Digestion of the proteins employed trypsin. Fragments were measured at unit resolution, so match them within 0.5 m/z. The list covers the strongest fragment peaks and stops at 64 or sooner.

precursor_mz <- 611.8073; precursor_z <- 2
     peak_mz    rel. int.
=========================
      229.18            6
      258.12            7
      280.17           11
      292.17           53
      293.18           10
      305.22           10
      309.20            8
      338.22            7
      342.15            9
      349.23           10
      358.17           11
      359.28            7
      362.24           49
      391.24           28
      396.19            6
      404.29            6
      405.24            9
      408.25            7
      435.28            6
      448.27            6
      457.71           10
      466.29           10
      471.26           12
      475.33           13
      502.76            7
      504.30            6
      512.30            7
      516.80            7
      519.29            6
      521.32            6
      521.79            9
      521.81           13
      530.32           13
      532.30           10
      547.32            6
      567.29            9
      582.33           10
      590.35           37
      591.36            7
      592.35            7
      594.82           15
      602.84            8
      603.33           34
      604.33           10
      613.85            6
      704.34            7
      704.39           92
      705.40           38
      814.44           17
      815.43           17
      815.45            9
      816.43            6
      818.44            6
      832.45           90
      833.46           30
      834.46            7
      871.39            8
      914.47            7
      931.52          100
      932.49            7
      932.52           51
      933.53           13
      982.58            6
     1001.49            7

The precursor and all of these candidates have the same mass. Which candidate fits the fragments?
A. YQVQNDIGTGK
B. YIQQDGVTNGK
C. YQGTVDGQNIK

Selected: A, YQVQNDIGTGK. Counting the matched b and y ions gives 12 for A, 4 for B and 7 for C.

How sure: 0.99
Explained peaks:
mz,ion
305.22,y3
362.24,y4
475.33,y5
590.35,y6
704.39,y7
832.45,y8
931.52,y9
466.29,y9++
530.32,y10++
292.17,b2
391.24,b3
519.29,b4
814.44,y8-H2O
815.43,y8-NH3
914.47,y9-NH3
1001.49,b9-H2O
602.84,p-H2O++
591.36,y6 iso1
705.40,y7 iso1
833.46,y8 iso1
932.49,y9 iso1